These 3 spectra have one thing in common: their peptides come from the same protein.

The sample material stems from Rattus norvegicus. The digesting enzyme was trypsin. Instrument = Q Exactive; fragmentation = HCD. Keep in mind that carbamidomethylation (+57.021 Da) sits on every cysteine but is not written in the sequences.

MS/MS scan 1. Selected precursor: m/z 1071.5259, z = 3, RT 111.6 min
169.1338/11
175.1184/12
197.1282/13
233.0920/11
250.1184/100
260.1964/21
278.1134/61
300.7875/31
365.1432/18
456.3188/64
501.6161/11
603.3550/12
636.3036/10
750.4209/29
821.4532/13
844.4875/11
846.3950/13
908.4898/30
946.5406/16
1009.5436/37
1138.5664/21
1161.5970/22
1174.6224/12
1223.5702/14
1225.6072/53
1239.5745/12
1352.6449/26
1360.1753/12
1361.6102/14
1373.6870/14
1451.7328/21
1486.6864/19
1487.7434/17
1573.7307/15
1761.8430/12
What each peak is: {"y2 +LK": 260.20, "y4 +PV": 456.32, "y5 +M[+15.9949]": 603.36, "y6 +F": 750.42, "y7 +A": 821.45, "y8 +S": 908.49, "y9 +T": 1009.54, "y10 +E": 1138.57, "y11 +S": 1225.61, "y14 +SNF": 1573.73, "y16 +ST": 1761.84, "y25 2+": 1360.18, "b2 +NY": 278.11, "b3 +S": 365.14, "b11": 1239.57, "b12 +I": 1352.64, "b13 +V": 1451.73, "y8-CH4SO": 844.49, "b8-H2O": 846.40, "b23-NH3 2+": 1223.57, "a2": 250.12, "int(PV-CO)": 169.13, "int(PV)": 197.13}
Plausible peptides:
#1 NYSEGLTVHTHIVSTSNFSETSAFM[+15.9949]PVLK [99%]

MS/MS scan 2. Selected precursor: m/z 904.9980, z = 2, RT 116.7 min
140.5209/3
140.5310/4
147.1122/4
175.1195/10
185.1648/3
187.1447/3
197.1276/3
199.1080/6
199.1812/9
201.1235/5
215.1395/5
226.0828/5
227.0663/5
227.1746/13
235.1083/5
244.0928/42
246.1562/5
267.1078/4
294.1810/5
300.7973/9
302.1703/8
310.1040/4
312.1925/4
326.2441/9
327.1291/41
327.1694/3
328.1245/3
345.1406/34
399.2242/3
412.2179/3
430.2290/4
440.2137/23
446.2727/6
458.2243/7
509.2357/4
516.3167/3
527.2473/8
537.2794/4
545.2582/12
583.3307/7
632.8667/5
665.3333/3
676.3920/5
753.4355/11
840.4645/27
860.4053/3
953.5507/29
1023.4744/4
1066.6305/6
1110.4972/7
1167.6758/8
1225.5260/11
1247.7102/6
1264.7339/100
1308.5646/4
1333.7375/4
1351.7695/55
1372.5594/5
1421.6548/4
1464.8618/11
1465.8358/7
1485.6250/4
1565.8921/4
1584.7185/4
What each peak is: {"y1 +R": 175.12, "y2 +A": 246.16, "y4 +SI": 446.27, "y5 +H": 583.33, "y7 +GL": 753.44, "y8 +S": 840.46, "y9 +I": 953.55, "y10 +I": 1066.63, "y11 +T": 1167.68, "y12 +P": 1264.73, "y12 2+": 632.87, "y13 +S": 1351.77, "y13 2+": 676.39, "y14 +L": 1464.86, "y15 +T": 1565.89, "b2 +DQ": 244.09, "b3 +T": 345.14, "b4 +L": 458.22, "b5 +S": 545.26, "y8-NH3 2+": 412.22, "y12-NH3": 1247.71, "b2-H2O": 226.08, "b2-NH3": 227.07, "b3-H2O": 327.13, "b4-H2O": 440.21, "b5-H2O": 527.25, "a4": 430.23, "int(TL-CO)": 187.14, "int(TL-H2O)": 197.13, "int(PT)": 199.11, "int(LS)": 201.12, "int(TL)": 215.14, "int(PTI-H2O)": 294.18, "int(TLS)": 302.17, "int(PTI)": 312.19, "int(TLSP)": 399.22}
Plausible peptides:
#1 DQTLSPTIISGLHSIAR [99%]
Apparently also in the isolation window: IIVIM[+15.9949]DSYDNDLVER, charge 2, m/z 905.95; its peaks: b2 227.17, b3 326.24, y4 516.32, y7 860.41, y8 1023.47, y10 1225.53, y11 1372.56, y13 1584.72

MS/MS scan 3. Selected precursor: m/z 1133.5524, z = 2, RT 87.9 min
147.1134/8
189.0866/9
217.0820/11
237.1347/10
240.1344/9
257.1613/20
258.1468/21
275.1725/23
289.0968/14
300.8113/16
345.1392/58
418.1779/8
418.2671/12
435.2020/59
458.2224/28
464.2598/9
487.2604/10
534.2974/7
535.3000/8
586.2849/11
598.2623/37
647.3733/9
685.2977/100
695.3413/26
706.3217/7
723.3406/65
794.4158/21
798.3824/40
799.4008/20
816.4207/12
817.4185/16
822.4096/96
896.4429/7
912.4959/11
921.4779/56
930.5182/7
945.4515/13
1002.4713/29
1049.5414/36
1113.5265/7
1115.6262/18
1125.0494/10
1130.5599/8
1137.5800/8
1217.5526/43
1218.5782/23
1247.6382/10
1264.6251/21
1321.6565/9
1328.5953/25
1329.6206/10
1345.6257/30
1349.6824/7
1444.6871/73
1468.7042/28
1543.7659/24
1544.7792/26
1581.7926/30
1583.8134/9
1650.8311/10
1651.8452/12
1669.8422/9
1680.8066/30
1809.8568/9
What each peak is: {"y1 +K": 147.11, "y2 +Q": 275.17, "y3 +C": 435.20, "y4 +Y": 598.26, "y5 +S": 685.30, "y6 +I": 798.38, "y7 +F": 945.45, "y8 +G": 1002.47, "y10 +SQ": 1217.55, "y11 +Q": 1345.63, "y12 +V": 1444.69, "y13 +V": 1543.77, "y14 +H": 1680.81, "b2 +SE": 217.08, "b3 +Q": 345.14, "b4 +L": 458.22, "b5 +Q": 586.28, "b6 +H": 723.34, "b7 +V": 822.41, "b8 +V": 921.48, "b9 +Q": 1049.54, "b11 +SQ": 1264.63, "b12 +G": 1321.66, "b13 +F": 1468.70, "b14 +I": 1581.79, "y2-H2O": 257.16, "y2-NH3": 258.15, "y3-NH3": 418.18, "y11-NH3": 1328.60, "y15-NH3 2+": 896.44, "b6-NH3": 706.32, "b15-H2O": 1650.83, "a2": 189.09, "a7": 794.42, "parent-NH3 2+": 1125.05, "int(HV)": 237.13, "int(CQ)": 289.10, "int(QHVV)": 464.26, "y13 13C": 1544.78, "b15-H2O 13C": 1651.85}
Plausible peptides:
#1 SEQLQHVVQSQGFISYCQK [99%]

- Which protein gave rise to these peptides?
  Protein transport protein Sec31A (Sec31a, Q9Z2Q1).

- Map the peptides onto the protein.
  SEQLQHVVQSQGFISYCQK (441-459), DQTLSPTIISGLHSIAR (1188-1204), NYSEGLTVHTHIVSTSNFSETSAFMPVLK (1210-1238).

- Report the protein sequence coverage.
  Sequence coverage is 5% (65 of 1249 residues).